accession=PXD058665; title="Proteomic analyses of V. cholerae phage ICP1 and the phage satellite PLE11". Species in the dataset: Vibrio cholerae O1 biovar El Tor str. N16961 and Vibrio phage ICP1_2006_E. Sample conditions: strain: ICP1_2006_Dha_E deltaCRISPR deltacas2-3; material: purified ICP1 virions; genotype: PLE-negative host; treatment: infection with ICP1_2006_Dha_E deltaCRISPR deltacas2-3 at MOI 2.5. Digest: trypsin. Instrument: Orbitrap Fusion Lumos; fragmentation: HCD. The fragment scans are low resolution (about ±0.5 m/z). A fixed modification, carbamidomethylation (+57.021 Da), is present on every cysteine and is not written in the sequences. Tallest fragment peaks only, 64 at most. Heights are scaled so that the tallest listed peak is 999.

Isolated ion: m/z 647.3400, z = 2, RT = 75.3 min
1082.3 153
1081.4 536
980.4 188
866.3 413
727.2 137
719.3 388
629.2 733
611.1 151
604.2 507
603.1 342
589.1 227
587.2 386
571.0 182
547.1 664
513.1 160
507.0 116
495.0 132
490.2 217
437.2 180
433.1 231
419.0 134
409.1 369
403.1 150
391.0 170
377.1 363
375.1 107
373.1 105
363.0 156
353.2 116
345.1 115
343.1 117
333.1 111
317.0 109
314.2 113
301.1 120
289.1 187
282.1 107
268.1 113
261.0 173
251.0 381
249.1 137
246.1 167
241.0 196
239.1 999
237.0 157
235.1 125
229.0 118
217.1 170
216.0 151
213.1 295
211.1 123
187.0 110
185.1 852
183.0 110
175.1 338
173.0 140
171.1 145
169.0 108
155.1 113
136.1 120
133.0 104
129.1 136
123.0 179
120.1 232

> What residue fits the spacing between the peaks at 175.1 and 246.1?
The step is 71.0; alanine (A) has residue mass 71.0 and matches it.

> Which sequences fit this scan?
LVTNFDNIMAR - near certain

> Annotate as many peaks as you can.
175.1 [y1], 246.1 [y2], 377.1 [y3], 490.2 [y4], 604.2 [y5], 719.3 [y6], 866.3 [y7], 980.4 [y8], 1081.4 [y9], 213.1 [b2], 314.2 [b3], 229.0 [y2-NH3], 587.2 [y5-NH3], 185.1 [a2], 1082.3 [y9 iso1]

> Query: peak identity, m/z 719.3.
m/z 719.3 is y6: the last 6 residues (DNIMAR), charge 1+.

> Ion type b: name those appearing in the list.
b2 and b3.

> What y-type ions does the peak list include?
y1, y2, y3, y4, y5, y6, y7, y8 and y9.